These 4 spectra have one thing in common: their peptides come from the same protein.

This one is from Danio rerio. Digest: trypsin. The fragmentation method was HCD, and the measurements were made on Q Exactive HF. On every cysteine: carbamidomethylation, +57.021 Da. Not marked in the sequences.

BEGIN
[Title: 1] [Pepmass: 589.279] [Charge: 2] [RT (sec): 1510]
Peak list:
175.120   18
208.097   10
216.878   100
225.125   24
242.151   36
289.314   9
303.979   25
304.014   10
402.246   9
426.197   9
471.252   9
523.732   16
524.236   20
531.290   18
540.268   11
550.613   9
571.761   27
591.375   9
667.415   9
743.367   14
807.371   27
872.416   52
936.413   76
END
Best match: LQEEM(ox)ENLR (99%)
Peak labels: y1 175.120, b2-NH3 225.125, b2 242.151, y3 402.246, y8-H2O²⁺ 523.732, y8-H2O²⁺ 13C 524.236, y4 531.290, y6-CH4SO 743.367, y6 807.371, y7-CH4SO 872.416, y7 936.413

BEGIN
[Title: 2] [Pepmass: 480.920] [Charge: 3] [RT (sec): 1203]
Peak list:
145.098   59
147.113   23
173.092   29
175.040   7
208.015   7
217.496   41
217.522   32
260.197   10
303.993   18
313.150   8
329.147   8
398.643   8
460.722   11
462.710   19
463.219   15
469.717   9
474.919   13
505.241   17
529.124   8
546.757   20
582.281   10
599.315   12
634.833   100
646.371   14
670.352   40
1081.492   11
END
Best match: TAAEREHEVSALK (99%)
Peak labels: a2 145.098, y1 147.113, b2 173.092, y2 260.197, b8²⁺ 462.710, precursor-H2O³⁺ 474.919, b10-H2O²⁺ 546.757, b11-H2O²⁺ 582.281, y10²⁺ 599.315, y11²⁺ 634.833, y6 646.371, y12²⁺ 670.352

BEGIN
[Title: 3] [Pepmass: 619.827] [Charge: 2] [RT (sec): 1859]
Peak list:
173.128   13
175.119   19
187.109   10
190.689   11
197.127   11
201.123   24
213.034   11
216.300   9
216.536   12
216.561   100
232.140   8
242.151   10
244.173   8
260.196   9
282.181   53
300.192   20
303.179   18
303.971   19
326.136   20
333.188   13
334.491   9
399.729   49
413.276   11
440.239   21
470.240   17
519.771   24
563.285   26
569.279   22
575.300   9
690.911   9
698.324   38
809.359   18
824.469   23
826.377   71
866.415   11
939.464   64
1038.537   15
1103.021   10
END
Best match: LSVLQEEHQR (99%)
Peak labels: a2 173.128, y1 175.119, int(SV) 187.109, b2 201.123, int(LQ) 242.151, b3-H2O 282.181, b3 300.192, y2 303.179, b4 413.276, y3 440.239, y7²⁺ 470.240, y8²⁺ 519.771, y9²⁺ 563.285, y4 569.279, y5 698.324, y6-NH3 809.359, y6 826.377, y7 939.464, y8 1038.537

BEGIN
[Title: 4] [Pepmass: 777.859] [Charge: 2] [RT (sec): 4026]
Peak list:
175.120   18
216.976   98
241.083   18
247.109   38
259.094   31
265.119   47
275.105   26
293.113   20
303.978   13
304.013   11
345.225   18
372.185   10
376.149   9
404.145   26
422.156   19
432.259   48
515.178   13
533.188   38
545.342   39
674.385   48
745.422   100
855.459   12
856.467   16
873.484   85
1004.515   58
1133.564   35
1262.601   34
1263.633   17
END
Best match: EYEEMQAELSGLR (99%)
Peak labels: y1 175.120, int(EE-H2O) 241.083, int(EE) 259.094, a2 265.119, b2-H2O 275.105, b2 293.113, y3 345.225, b3-H2O 404.145, b3 422.156, y4 432.259, b4-H2O 533.188, y5 545.342, y6 674.385, y7 745.422, y8 873.484, y9 1004.515, y10 1133.564, y11 1262.601

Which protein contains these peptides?
Sarcolemma associated protein b isoform X1 (slmapb, A0A8M2B8Z6).

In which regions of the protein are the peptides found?
LQEEMENLR (90-98), TAAEREHEVSALK (129-141), LSVLQEEHQR (278-287), EYEEMQAELSGLR (305-317).

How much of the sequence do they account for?
45 of 377 residues, which is 12%.